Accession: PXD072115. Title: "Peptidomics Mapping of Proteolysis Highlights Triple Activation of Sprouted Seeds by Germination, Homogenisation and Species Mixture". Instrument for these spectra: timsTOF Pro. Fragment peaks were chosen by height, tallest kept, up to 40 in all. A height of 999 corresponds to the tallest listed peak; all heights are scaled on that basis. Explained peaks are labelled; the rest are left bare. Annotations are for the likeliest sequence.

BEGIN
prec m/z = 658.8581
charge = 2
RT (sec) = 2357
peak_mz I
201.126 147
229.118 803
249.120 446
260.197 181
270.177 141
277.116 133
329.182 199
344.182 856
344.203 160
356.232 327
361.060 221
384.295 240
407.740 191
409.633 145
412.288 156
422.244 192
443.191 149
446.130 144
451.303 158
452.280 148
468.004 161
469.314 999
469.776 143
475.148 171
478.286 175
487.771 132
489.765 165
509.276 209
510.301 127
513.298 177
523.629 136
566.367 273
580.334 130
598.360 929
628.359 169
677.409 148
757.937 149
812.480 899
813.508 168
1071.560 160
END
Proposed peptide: no confident match
Measured neutral mass: 1315.702 Da